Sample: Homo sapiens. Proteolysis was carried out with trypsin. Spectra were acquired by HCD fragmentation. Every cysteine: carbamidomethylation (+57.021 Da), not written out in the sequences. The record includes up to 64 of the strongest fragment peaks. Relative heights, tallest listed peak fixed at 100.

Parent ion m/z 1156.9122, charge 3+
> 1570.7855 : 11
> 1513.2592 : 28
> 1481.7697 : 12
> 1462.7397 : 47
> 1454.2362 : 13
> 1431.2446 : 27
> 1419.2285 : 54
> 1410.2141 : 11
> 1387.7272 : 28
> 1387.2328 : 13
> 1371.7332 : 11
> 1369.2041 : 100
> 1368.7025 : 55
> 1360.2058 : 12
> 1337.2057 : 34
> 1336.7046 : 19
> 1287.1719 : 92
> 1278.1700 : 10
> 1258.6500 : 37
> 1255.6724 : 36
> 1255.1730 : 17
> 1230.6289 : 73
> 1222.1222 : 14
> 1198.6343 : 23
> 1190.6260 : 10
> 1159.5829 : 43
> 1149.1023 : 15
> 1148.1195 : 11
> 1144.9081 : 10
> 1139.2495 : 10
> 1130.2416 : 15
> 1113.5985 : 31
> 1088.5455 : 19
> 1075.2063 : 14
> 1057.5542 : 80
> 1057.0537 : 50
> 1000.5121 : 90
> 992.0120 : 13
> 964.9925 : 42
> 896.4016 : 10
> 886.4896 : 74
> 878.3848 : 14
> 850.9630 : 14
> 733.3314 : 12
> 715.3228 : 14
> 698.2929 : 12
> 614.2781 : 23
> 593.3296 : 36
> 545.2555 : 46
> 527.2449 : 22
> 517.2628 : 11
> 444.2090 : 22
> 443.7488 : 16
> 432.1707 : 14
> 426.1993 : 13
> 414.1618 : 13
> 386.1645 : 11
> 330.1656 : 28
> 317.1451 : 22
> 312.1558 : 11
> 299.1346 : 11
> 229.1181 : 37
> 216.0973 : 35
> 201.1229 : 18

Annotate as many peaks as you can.
593.3296 is y5+ | 886.4896 is y7+ +HR | 443.7488 is y7++ | 1088.5455 is y9+ +SD | 1159.5829 is y10+ +A | 1258.6500 is y11+ +V | 1371.7332 is y12+ +I | 964.9925 is y17++ | 1000.5121 is y18++ +A | 1057.0537 is y19++ +L | 1113.5985 is y20++ +L | 1230.6289 is y22++ +M[Oxidation]S | 1287.1719 is y23++ +L | 1368.7025 is y24++ +Y | 1419.2285 is y25++ +T | 1462.7397 is y26++ +S | 1513.2592 is y27++ +T | 229.1181 is b2+ +LD | 330.1656 is b3+ +T | 444.2090 is b4+ +N | 545.2555 is b5+ +T | 733.3314 is b7+ +ST | 896.4016 is b8+ +Y | 1198.6343 is y22-CH4SO++ | 1222.1222 is y22-NH3++ | 1255.1730 is y23-CH4SO++ | 1278.1700 is y23-H2O++ | 1336.7046 is y24-CH4SO++ | 1387.2328 is y25-CH4SO++ | 1410.2141 is y25-H2O++ | 1454.2362 is y26-NH3++ | 312.1558 is b3-H2O+ | 426.1993 is b4-H2O+ | 527.2449 is b5-H2O+ | 614.2781 is b6-H2O+ | 715.3228 is b7-H2O+ | 878.3848 is b8-H2O+ | 201.1229 is a2+ | 517.2628 is a5+ | 216.0973 is internal-TN | 299.1346 is internal-TNT-H2O | 317.1451 is internal-TNT | 432.1707 is internal-DTNT | 1057.5542 is y19++ 13C | 1255.6724 is y23-CH4SO++ 13C | 1337.2057 is y24-CH4SO++ 13C | 1369.2041 is y24++ 13C | 1387.7272 is y25-CH4SO++ 13C

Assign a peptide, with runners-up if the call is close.
LDTNTSTYLM[Oxidation]SLLANDTLNIVASDHRPFTTK
Assignment confidence: firm, 99%
Also possible: none

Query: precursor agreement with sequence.
The calculated m/z equals 1156.9154; accordingly, the error equals -2.7 ppm.